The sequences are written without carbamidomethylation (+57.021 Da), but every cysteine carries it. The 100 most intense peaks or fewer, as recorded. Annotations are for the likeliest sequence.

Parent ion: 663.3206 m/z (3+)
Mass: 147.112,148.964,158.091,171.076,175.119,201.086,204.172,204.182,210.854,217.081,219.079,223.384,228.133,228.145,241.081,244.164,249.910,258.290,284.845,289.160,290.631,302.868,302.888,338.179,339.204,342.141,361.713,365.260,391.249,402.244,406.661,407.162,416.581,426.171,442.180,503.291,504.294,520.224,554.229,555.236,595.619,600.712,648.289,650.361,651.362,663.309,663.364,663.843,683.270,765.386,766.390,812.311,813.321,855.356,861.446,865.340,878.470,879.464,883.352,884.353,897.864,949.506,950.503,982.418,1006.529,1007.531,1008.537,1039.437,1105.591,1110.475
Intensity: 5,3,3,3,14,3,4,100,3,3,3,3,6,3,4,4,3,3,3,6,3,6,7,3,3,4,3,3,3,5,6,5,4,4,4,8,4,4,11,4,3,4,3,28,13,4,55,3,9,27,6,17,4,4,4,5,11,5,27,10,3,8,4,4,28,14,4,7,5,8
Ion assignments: y5+ (650.36) | y9+ (1006.53) | y6+ (765.39) | b8+ (883.35) | b7+ (812.31) | y9+ isotope (1007.53) | y1+ (175.12) | y5+ isotope (651.36) | b5+ (554.23) | y7+ (878.47) | b8+ isotope (884.35) | b6+ (683.27) | y4+ (503.29) | b11+ (1110.48) | y8+ (949.51) | b10+ (1039.44) | b7++ (406.66) | y6+ isotope (766.39) | int(LN) (228.13) | y2+ (289.16) | y3+ (402.24) | y10+ (1105.59) | b8-H2O+ (865.34) | b7++ isotope (407.16) | y9+ 2nd isotope (1008.54) | b7+ isotope (813.32) | b10++ (520.22) | y7-NH3+ (861.45) | b5+ isotope (555.24) | a8+ (855.36) | b6++ (342.14) | b8++ (442.18) | b9+ (982.42) | y8+ isotope (950.50) | b4+ (426.17) | y4+ isotope (504.29) | y1-NH3+ (158.09) | int(EA) (201.09)
Interpretation: HSSNQEEAVGALDFTLNR
ID confidence: 99%
Modified residues: none
Cleavages seen: 14 of 17
From protein: Protein transport protein Sec16A (Sec16a, E9QAT4)
Observed mass: 1986.940 Da
Stretches of unproven order: H1-N4

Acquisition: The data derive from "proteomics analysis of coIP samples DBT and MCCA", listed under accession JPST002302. Sample source (organism): Mus musculus. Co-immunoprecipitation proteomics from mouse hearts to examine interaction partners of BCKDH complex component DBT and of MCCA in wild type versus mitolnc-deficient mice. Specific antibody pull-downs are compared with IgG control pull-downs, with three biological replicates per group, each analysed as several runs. Recorded for this sample: treatment: anti-DBT antibody pull-down. Digestion protease: trypsin. Recorded with HCD fragmentation (instrument: Q Exactive).